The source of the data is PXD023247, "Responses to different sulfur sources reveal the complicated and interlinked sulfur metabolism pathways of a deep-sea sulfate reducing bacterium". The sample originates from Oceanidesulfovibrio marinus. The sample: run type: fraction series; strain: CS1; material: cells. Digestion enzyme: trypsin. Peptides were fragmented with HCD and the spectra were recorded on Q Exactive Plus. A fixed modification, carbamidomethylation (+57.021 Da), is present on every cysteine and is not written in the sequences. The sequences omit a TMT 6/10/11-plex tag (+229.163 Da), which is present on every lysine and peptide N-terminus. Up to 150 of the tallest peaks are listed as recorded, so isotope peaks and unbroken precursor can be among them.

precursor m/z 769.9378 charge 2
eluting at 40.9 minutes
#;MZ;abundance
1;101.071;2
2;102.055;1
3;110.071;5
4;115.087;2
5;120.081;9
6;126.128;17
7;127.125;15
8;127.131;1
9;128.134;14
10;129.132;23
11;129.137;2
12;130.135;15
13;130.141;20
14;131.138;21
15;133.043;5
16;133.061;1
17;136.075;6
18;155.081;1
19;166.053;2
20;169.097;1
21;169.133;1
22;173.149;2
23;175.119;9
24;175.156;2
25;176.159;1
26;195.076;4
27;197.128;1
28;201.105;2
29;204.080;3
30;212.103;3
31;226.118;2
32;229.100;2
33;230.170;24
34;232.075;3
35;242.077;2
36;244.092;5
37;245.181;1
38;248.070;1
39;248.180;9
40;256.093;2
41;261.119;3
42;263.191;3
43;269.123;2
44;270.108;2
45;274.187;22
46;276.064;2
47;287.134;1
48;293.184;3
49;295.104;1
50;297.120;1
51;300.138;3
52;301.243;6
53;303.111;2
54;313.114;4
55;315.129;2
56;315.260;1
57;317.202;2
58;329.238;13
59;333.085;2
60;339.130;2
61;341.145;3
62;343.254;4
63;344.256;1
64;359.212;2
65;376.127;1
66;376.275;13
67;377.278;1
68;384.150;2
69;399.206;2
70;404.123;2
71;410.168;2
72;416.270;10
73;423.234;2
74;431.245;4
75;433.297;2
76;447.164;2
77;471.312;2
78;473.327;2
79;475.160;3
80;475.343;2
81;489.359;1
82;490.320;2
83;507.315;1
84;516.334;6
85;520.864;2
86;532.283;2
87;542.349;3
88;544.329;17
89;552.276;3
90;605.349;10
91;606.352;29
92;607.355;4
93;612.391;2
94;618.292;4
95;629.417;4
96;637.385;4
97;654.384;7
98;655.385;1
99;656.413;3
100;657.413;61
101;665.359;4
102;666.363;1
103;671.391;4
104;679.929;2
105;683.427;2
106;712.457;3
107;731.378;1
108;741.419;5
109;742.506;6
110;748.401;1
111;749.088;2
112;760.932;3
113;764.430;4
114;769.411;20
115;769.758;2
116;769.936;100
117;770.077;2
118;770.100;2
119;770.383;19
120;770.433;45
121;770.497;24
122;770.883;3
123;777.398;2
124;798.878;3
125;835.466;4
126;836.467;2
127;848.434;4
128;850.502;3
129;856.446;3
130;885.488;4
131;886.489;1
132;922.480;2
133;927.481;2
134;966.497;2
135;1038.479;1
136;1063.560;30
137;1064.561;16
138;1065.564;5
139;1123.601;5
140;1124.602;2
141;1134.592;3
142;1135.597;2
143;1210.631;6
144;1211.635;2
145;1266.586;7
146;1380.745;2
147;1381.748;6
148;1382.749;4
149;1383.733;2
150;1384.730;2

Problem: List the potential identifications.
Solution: VSPVASN[Deamidated]FMK
Reliability: almost certain, 98%
Lower-ranked matches: none found

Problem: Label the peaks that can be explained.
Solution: 120.081 [imm F]; 126.128 [tag reporter]; 127.125 [tag reporter]; 127.131 [tag reporter]; 128.134 [tag reporter]; 129.132 [tag reporter]; 129.137 [tag reporter]; 130.135 [tag reporter]; 130.141 [tag reporter]; 131.138 [tag reporter]; 230.170 [whole tag]; 301.243 [a1]; 329.238 [b1]; 376.275 [y1]; 377.278 [y1 iso1]; 416.270 [b2]; 507.315 [y2]; 612.391 [b4]; 654.384 [y3]; 655.385 [y3 iso1]; 683.427 [b5]; 760.932 [prec-H2O++]; 769.936 [prec++]; 856.446 [y5]; 885.488 [b7]; 886.489 [b7 iso1]; 927.481 [y6]; 1123.601 [y8]; 1124.602 [y8 iso1]; 1210.631 [y9]; 1211.635 [y9 iso1]